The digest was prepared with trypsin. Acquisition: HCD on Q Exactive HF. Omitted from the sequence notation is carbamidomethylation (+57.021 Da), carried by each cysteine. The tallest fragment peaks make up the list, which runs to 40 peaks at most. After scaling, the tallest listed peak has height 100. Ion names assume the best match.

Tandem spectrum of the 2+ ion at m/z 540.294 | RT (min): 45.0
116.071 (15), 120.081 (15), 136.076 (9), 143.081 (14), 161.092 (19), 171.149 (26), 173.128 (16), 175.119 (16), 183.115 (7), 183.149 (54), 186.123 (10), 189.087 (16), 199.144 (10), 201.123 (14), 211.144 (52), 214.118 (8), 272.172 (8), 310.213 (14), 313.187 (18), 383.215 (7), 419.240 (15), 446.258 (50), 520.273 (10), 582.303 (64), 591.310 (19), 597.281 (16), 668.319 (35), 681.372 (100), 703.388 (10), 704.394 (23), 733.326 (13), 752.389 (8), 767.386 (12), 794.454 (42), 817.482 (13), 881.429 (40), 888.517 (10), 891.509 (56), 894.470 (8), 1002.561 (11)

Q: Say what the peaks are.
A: y_1 +R at 175.119, y_2 +P at 272.172, y_3 +F at 419.240, y_4 +Y at 582.303, y_5 +V at 681.372, y_6 +L at 794.454, y_7 +P at 891.509, y_7^2 at 446.258, b_2 +ST at 189.087, a_2 at 161.092, internal PL-CO at 183.149, internal PL at 211.144, internal PLV at 310.213, imm F at 120.081, imm Y at 136.076

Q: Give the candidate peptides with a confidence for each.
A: STPLVYFPR
Confidence in the match: 90%
Lower-ranked matches: nothing close

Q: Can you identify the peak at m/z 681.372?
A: Peak m/z 681.372 -> y_5: the last 5 residues (VYFPR), charge 1+.

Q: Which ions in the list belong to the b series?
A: b2.